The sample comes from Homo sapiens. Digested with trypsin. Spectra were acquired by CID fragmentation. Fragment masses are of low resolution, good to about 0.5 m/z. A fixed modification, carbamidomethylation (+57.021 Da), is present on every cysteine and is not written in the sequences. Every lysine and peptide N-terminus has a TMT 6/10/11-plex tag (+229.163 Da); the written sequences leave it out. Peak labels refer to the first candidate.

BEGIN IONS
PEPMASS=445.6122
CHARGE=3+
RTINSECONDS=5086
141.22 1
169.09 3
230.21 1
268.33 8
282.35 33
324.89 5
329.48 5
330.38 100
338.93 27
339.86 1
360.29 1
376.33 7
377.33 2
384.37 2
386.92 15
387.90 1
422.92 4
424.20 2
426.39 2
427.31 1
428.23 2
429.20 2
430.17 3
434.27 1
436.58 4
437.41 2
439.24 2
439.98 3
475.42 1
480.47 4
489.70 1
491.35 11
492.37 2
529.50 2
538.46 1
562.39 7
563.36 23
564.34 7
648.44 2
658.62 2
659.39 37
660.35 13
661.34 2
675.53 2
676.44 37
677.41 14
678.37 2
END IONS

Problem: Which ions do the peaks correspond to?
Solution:
y1 376.33
y2 491.35
y3 562.39
y4 659.39
y4^2+ 330.38
y5^2+ 386.92
b2 426.39
b3 563.36
b3^2+ 282.35
b4 676.44
b4^2+ 338.93
b6^2+ 422.92
b7^2+ 480.47
y1 isotope 377.33
y2 isotope 492.37
b3 isotope 564.34
y4 isotope 660.35
b4 isotope 677.41

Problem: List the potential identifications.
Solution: {"VPHLPADK": "99%"}

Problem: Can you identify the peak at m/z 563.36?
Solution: m/z 563.36, ion b3, the first 3 residues (VPH), charge 1+.